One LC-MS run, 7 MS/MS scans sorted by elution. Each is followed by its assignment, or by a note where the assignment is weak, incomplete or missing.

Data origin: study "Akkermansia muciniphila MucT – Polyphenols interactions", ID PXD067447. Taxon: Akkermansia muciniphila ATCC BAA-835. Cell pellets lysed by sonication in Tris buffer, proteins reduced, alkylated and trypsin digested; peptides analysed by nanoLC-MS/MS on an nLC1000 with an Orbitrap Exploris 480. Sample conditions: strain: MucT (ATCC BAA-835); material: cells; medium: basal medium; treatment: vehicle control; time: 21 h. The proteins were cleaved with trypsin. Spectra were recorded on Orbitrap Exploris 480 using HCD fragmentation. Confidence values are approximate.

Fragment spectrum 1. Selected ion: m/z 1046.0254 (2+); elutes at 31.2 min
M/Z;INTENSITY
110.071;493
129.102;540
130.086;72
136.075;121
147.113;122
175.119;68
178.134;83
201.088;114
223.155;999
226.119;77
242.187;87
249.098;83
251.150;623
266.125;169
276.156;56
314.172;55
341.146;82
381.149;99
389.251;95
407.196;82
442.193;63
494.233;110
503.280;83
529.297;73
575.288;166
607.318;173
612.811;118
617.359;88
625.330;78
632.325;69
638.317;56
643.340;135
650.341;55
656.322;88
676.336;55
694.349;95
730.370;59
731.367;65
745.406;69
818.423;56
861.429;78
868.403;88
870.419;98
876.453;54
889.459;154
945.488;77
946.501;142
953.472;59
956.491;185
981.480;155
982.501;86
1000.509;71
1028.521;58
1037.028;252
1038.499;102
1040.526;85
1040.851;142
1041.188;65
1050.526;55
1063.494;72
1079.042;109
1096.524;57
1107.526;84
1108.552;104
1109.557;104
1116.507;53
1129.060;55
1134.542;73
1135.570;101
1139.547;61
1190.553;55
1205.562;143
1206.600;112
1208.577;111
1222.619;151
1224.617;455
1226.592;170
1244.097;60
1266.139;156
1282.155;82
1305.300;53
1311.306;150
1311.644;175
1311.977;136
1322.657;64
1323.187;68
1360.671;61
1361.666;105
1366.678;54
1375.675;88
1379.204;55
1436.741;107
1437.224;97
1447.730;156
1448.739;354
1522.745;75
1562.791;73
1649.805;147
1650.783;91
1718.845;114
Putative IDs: none found

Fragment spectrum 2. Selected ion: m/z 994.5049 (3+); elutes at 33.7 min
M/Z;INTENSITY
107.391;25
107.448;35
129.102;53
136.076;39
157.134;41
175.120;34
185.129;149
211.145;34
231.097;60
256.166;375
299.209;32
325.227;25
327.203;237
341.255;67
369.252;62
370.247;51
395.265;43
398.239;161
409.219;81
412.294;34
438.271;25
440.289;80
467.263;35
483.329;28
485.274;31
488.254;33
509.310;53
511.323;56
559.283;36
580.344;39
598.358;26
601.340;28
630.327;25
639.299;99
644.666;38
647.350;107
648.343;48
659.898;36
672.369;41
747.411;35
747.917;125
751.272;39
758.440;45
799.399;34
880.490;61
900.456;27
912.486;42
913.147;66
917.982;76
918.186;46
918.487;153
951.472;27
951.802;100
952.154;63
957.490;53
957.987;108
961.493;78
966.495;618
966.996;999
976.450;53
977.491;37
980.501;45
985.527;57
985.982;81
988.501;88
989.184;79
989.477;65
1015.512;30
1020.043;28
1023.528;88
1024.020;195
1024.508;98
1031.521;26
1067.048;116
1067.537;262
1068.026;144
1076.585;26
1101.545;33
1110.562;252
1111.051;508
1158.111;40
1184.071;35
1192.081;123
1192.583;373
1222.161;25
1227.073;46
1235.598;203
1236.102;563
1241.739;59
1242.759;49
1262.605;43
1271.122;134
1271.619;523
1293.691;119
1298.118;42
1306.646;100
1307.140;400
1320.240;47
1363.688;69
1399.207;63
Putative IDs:
  IAALAASYSSN(deam)PPTEVDGVTVSGIRDFSR: moderate
Matched peaks: 966.996 (y18++ M+1); 966.495 (y18++); 1236.102 (y23++); 1271.619 (y24++); 1111.051 (y21++); 1307.140 (y25++); 256.166 (b3+); 1192.583 (y22++); 1067.537 (y20++); 327.203 (AALA internal); 1024.020 (y19++); 918.487 (y17++ M+1); 185.129 (b2+); 1293.691 (y12+); 957.987 (y18-NH3++); 647.350 (y12++); 639.299 (PPTEVD internal); 988.501 (precursor-H2O+++); 409.219 (y3+); 440.289 (b5+); 917.982 (y17++); 1363.688 (y26++); 341.255 (a4+); 1399.207 (y27++); 369.252 (b4+); 231.097 (TE internal); 511.323 (b6+); 957.490 (y18-H2O++); 1227.073 (y23-H2O++); 1262.605 (y24-H2O++); 1298.118 (y25-H2O++); 157.134 (a2+); 136.076 (Y immonium); 580.344 (b7-H2O+); 1184.071 (y22-NH3++); 412.294 (a5+); 175.120 (y1+); 1015.512 (y19-NH3++); 483.329 (a6+); 598.358 (b7+)

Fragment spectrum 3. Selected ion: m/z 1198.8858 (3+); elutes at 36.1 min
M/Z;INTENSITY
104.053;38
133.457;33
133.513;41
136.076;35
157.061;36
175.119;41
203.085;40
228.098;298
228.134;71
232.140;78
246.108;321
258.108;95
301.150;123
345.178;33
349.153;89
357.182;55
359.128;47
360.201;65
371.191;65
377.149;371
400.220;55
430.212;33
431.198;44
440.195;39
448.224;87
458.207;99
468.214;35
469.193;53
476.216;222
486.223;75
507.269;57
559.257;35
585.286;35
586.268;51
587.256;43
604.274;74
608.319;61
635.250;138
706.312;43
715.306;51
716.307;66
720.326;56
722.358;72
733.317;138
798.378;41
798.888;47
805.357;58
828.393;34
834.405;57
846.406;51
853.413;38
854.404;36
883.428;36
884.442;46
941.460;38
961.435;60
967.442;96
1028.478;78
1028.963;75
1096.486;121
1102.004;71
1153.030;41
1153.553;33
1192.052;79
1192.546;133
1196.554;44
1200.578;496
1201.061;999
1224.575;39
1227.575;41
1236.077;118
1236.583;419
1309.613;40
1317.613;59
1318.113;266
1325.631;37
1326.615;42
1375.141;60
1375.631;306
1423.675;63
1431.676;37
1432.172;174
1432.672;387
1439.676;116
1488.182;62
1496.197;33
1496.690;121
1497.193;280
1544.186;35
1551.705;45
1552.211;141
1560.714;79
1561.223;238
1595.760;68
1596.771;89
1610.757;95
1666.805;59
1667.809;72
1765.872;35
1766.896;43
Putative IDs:
  SSAMVQELDYAPTFC(pam)DVAGVNTKENMNTFQGR: moderate
Matched peaks: 1200.578 (y21++); 377.149 (b4+); 246.108 (b3+); 1375.631 (b13-H2O+); 228.098 (b3-H2O+); 476.216 (b5+); 1552.211 (y27-NH3++ M+1); 635.250 (PTFC(pam)D internal); 733.317 (b7+); 1192.546 (y21-NH3++ M+1); 1096.486 (y9+); 1236.077 (y22++); 1439.676 (y12+); 458.207 (b5-H2O+); 967.442 (y8+); 258.108 (QE internal); 349.153 (a4+); 1596.771 (y14+ M+1); 448.224 (a5+); 1192.052 (y21-NH3++); 232.140 (y2+); 486.223 (QELD internal); 604.274 (b6+); 1667.809 (y15+ M+1); 722.358 (y6+); 228.134 (VQ internal); 1595.760 (y14+); 371.191 (QEL internal); 360.201 (y3+); 608.319 (y5+); 1375.141 (y24++); 961.435 (b9+); 1666.805 (y15+); 1317.613 (y23++); 507.269 (y4+); 720.326 (y12++); 715.306 (b7-H2O+); 586.268 (b6-H2O+); 846.406 (b8+); 1551.705 (y27-NH3++); 587.256 (b6-NH3+); 1227.575 (y22-NH3++); 798.378 (y14++); 175.119 (y1+); 203.085 (AM internal); 1224.575 (y10+); 104.053 (M immonium); 853.413 (y7+); 1431.676 (y25++); 1325.631 (y11+); 157.061 (b2-H2O+); 883.428 (y16++); 1765.872 (y16+); 136.076 (Y immonium); 828.393 (b8-H2O+); 430.212 (AMVQ internal); 1496.197 (y26++)

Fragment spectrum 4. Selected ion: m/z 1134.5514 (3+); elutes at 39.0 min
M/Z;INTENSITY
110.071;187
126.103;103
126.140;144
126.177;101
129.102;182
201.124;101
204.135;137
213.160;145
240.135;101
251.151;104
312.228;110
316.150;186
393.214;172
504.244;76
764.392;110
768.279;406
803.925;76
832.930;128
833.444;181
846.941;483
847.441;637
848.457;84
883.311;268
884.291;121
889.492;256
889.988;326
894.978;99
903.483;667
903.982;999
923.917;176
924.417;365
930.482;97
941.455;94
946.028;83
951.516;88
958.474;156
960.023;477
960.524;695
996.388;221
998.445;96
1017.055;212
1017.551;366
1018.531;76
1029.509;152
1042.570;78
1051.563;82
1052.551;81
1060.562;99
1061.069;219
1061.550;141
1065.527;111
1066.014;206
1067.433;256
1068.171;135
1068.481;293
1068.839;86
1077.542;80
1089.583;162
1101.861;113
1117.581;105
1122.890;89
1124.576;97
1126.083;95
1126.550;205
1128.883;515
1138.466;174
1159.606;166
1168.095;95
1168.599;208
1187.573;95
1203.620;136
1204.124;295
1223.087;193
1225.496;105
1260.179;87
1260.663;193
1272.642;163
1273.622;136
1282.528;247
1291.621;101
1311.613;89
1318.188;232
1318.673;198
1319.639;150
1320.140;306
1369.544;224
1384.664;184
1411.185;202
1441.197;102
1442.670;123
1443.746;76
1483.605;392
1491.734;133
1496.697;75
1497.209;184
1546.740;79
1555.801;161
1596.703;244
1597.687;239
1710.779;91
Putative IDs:
  VTGYTLEGHAKDGIIHLINSGSAALDGCM(ox)ACT(-h2o)GK: strong
Matched peaks: 903.982 (b17++ M+1); 960.524 (b18++ M+1); 903.483 (b17++); 847.441 (b16++ M+1); 1128.883 (precursor-NH3+++); 846.941 (b16++); 960.023 (b18++); 768.279 (y8+); 1483.605 (y16+); 1017.551 (b19++ M+1); 924.417 (y19++ M+1); 1320.140 (y27++ M+1); 1204.124 (b24++ M+1); 883.311 (y9+); 1067.433 (y11+); 1282.528 (y14+); 1596.703 (y17+); 1369.544 (y15+); 996.388 (y10+); 1061.069 (b20++ M+1); 1017.055 (b19++); 1168.599 (b23++ M+1); 110.071 (H immonium); 129.102 (y1-H2O+); 923.917 (y19++); 1138.466 (y12+); 1159.606 (b23-NH3++); 1272.642 (b12+); 1555.801 (b15+); 958.474 (b9+); 1029.509 (b10+); 1319.639 (y27++); 204.135 (y2+); 1203.620 (b24++); 1065.527 (y22++); 764.392 (b7+); 1225.496 (y13+); 201.124 (b2+); 240.135 (b3-H2O+); 1060.562 (b20++); 894.978 (b17-NH3++); 1168.095 (b23++); 1311.613 (b13-H2O+); 951.516 (b18-NH3++); 1260.179 (b25++); 1051.563 (b20-H2O++); 504.244 (b5-H2O+)

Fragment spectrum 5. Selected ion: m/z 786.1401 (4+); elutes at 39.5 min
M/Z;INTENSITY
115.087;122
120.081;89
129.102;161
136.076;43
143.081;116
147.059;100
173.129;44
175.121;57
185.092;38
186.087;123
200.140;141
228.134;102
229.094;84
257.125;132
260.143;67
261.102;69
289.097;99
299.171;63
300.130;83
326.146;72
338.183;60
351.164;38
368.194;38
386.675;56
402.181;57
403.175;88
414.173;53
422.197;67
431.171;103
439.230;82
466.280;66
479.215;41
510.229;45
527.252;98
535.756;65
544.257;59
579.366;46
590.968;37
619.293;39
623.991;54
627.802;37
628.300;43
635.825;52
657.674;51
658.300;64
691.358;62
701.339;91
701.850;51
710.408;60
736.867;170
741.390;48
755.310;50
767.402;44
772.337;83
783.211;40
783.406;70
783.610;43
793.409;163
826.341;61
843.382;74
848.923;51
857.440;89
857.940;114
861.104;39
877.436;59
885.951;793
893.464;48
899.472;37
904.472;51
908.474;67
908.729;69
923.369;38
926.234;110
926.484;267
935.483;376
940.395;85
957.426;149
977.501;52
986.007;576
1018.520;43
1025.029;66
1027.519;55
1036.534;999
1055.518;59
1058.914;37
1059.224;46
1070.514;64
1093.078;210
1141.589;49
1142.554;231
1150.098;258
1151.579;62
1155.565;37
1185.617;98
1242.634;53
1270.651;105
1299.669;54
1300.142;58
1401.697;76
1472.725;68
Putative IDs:
  AANC(pam)LNNANITTVGQLAMKSESEMLKYR: strong
Matched peaks: 1036.534 (y18++); 885.951 (y15++); 986.007 (y17++); 935.483 (y16++); 926.484 (y7+); 1150.098 (y20++); 1142.554 (y9+); 1093.078 (y19++); 736.867 (y12++); 793.409 (y13++); 957.426 (b9+); 200.140 (LN-CO internal); 257.125 (b3+); 186.087 (AN internal); 115.087 (a2+); 143.081 (b2+); 857.940 (y14++ M+1); 1270.651 (y10+); 431.171 (b4+); 228.134 (LN internal); 289.097 (NC(pam) internal); 1185.617 (y21++); 701.339 (y11++); 857.440 (y14++); 403.175 (a4+); 940.395 (b9-NH3+); 229.094 (NN internal); 772.337 (b7+); 300.130 (NNA internal); 1401.697 (y11+); 843.382 (b8+); 261.102 (NC(pam)-CO internal); 1472.725 (y12+); 260.143 (MK internal); 908.474 (y7-H2O+); 466.280 (y3+); 658.300 (b6+); 1070.514 (b10+); 299.171 (ANI internal); 691.358 (y18+++); 338.183 (y2+); 710.408 (y5+); 877.436 (y15-NH3++); 1055.518 (y8+); 544.257 (b5+); 175.121 (y1+); 402.181 (NC(pam)L internal); 1027.519 (y18-H2O++); 1299.669 (y23++); 623.991 (y16+++); 1242.634 (y22++); 414.173 (NNAN internal); 635.825 (y10++); 977.501 (y17-NH3++); 848.923 (y14-NH3++); 904.472 (y24+++); 657.674 (y17+++); 755.310 (b7-NH3+); 1141.589 (y20-NH3++); 579.366 (y4+); 136.076 (Y immonium); 590.968 (y15+++)

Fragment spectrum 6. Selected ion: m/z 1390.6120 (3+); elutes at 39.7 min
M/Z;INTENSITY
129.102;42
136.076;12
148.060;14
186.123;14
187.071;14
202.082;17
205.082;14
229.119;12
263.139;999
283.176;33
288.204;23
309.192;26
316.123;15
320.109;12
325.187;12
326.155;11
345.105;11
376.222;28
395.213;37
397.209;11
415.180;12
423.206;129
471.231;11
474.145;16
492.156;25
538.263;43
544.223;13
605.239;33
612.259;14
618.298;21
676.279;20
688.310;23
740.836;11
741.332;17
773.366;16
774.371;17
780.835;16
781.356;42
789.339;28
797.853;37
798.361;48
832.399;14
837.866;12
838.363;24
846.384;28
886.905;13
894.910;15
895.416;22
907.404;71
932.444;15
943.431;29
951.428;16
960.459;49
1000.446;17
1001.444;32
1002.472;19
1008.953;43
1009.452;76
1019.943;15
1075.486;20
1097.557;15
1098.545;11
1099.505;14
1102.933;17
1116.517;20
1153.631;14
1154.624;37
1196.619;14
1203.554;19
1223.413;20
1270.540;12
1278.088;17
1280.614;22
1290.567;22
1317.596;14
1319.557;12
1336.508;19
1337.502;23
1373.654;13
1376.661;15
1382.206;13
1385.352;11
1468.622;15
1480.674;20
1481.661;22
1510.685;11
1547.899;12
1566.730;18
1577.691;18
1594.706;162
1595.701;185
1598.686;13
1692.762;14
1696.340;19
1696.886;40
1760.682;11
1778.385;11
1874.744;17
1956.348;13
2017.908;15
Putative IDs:
  SNNYGQSRPAQNYNPPPMPPTNQPSNDFGDM(ox)DDEIPF via the M+2 peak: moderate
  SNNYGQSRPAQNYNPPPMPPTN(deam)QPSNDFGDM(ox)DDEIPF via the M+1 peak: very weak
  SNNYGQSRPAQNYNPPPMPPTNQPSN(deam)DFGDM(ox)DDEIPF via the M+1 peak: very weak
Matched peaks (best match): 263.139 (y2+); 1595.701 (b14+ M+1); 1594.706 (b14+); 423.206 (PPPM internal); 1009.452 (b18++ M+1); 907.404 (b8+); 798.361 (b14++ M+1); 1008.953 (b18++); 538.263 (PPTNQ internal); 797.853 (b14++); 943.431 (b17++); 376.222 (y3+); 846.384 (b15++); 789.339 (b14-NH3++); 838.363 (b15-NH3++ M+1); 688.310 (PAQNYN internal); 895.416 (b16++ M+1); 1480.674 (b13+); 1075.486 (b10+); 1203.554 (b11+); 1577.691 (b14-NH3+); 741.332 (b13++ M+1); 1000.446 (b18-NH3++); 202.082 (b2+); 894.910 (b16++); 316.123 (b3+); 1317.596 (b12+); 837.866 (b15-NH3++); 136.076 (Y immonium); 740.836 (b13++); 326.155 (PPM internal)

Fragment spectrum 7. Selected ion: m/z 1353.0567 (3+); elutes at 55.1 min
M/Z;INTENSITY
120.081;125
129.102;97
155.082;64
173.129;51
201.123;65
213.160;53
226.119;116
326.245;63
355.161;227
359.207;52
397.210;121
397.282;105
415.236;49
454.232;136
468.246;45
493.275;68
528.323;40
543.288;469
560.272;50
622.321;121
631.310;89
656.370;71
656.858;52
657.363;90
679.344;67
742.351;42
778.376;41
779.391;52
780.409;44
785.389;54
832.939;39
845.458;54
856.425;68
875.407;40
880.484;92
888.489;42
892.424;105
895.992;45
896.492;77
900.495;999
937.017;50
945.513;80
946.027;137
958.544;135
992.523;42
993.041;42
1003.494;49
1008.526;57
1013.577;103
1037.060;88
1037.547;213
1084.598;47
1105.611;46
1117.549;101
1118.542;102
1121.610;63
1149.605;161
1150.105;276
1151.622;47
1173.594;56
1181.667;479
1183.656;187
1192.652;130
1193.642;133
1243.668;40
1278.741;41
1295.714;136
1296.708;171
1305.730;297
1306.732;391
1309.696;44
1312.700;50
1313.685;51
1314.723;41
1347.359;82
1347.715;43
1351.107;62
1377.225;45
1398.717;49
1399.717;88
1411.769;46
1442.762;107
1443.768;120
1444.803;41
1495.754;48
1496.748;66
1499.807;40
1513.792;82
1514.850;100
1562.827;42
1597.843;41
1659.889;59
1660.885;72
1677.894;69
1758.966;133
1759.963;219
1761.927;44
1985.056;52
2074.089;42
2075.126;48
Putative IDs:
  SLFPAGNALHLALPEQVPGAPGLEYAFNPALPFLPSPSR via the M+1 peak: strong
  SLFPAGNALHLALPEQVPGAPGLEYAFN(deam)PALPFLPSPSR: very weak
Matched peaks (best match): 900.495 (y8+); 1181.667 (y11+); 543.288 (y5+); 1306.732 (b13+ M+1); 1305.730 (b13+); 1150.105 (y22++ M+1); 355.161 (PEQ internal); 1759.963 (b17+ M+1); 1296.708 (y12+ M+1); 1149.605 (y22++); 1295.714 (y12+); 454.232 (PEQV internal); 1758.966 (b17+); 1192.652 (b12+); 120.081 (F immonium); 397.210 (PGLE internal); 1443.768 (y13+ M+1); 226.119 (PAG internal); 1442.762 (y13+); 1013.577 (y9+); 631.310 (PGLEYA internal); 1037.060 (y19++); 1513.792 (y14+); 1660.885 (b16+ M+1); 656.370 (y6+); 493.275 (PGAPGL internal); 201.123 (b2+); 1121.610 (b11+); 1659.889 (b16+); 1008.526 (b10+); 1985.056 (y38++); 359.207 (y3+); 173.129 (a2+); 560.272 (PGLEY internal); 1084.598 (y10+); 468.246 (LPEQ internal); 1761.927 (y34-H2O++); 992.523 (b20++)